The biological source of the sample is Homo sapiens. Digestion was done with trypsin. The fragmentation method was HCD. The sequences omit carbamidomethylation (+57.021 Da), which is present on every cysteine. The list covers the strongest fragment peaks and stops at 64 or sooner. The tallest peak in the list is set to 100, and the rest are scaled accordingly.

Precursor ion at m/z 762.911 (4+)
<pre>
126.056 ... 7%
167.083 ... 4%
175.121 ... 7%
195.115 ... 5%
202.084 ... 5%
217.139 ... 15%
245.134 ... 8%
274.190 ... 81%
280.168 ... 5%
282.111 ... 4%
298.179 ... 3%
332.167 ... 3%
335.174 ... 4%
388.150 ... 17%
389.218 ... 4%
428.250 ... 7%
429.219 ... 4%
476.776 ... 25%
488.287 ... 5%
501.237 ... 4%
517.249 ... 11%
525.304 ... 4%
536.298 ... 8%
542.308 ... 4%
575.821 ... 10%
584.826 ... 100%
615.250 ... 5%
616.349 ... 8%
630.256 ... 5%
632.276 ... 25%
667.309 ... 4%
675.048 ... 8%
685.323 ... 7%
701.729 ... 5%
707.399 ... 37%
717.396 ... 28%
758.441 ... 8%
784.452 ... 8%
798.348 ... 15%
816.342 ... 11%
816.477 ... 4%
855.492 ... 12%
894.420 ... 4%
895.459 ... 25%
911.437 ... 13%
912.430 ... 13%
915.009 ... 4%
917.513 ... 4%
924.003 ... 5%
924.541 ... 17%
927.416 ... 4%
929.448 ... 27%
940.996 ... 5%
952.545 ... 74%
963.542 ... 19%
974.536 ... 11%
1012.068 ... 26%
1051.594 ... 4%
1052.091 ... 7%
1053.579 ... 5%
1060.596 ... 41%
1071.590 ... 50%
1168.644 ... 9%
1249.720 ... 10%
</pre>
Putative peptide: MISNADPSIPPPPRAPAPAPPGTVTQVDVR
Assignment confidence: very strong, 99%
Alternatives: none close
Chemical formula: C134H218N38O41S
Matched intensity: 71%
Bonds covered: 18 of 29
From protein: Epidermal growth factor receptor kinase substrate 8 (EPS8, Q12929)
Organism: Homo sapiens
Ions assigned: {"175.12": "y1", "274.19": "y2", "389.22": "y3", "195.12": "y3(2+)", "488.29": "y4", "616.35": "y5", "717.40": "y6", "917.51": "y8", "974.54": "y9", "1071.59": "y10", "536.30": "y10(2+)", "1168.64": "y11", "584.83": "y11(2+)", "915.01": "y18(2+)", "963.54": "y19(2+)", "1012.07": "y20(2+)", "675.05": "y20(3+)", "1060.60": "y21(2+)", "707.40": "y21(3+)", "245.13": "b2", "332.17": "b3", "517.25": "b5", "632.28": "b6", "929.45": "b9", "941.00": "b19(2+)", "1053.58": "y10-18", "575.82": "y11-18(2+)", "1051.59": "y21-18(2+)", "615.25": "b6-17", "798.35": "b8-18", "911.44": "b9-18", "912.43": "b9-17", "217.14": "a2", "202.08": "internal SN", "280.17": "internal PSI-18", "298.18": "internal PSI", "388.15": "internal SNAD", "1052.09": "y21-18(2+)+i"}